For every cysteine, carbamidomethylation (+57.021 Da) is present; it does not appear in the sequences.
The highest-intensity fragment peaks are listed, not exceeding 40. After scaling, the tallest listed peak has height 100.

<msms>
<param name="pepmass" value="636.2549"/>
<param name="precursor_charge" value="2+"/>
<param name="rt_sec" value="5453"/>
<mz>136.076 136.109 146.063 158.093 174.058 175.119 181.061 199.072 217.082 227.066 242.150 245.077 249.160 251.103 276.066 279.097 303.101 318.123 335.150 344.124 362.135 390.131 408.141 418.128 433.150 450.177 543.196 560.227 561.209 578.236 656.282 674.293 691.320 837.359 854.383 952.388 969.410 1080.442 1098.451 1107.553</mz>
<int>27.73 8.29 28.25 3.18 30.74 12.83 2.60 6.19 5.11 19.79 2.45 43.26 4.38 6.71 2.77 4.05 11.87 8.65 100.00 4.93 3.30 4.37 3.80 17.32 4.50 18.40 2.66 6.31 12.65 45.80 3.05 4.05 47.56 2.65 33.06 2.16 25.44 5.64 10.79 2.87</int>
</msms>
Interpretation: (+42.01)-MEDYLQDCR
How sure: 0.99
PTMs: acetylation on the N-terminus
Formula: C51H78N14O20S2
Error: -0.5 ppm
Bond coverage: 8 of 8
Precursor neutral mass: 1270.495 Da
Stretches of unproven order: none
Interpreted peaks: 136.076 immonium Y, 146.063 a1, 158.093 y1-NH3, 174.058 b1, 175.119 y1, 217.082 internal-ED-CO, 227.066 internal-ED-H2O, 242.150 internal-LQ, 245.077 internal-ED, 251.103 internal-DY-CO, 276.066 internal-DC, 279.097 internal-DY, 303.101 b2, 318.123 y2-NH3, 335.150 y2, 390.131 a3, 408.141 internal-EDY, 418.128 b3, 433.150 y3-NH3, 450.177 y3, 560.227 y4-H2O, 561.209 y4-NH3, 578.236 y4, 674.293 y5-NH3, 691.320 y5, 837.359 y6-NH3, 854.383 y6, 952.388 y7-NH3, 969.410 y7, 1080.442 y8-H2O, 1098.451 y8

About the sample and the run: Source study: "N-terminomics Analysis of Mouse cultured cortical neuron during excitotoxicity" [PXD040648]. Sample source (organism): Mus musculus. Experimental condition: strain: C57BL/6; material: primary cortical neurons (embryonic, 7 days in vitro); medium: neurobasal medium with B27; extract: N-terminal peptide enrichment (TAILS); fraction: fraction 1. Enzymatic digestion was performed using trypsin. Acquired on LTQ Orbitrap with HCD.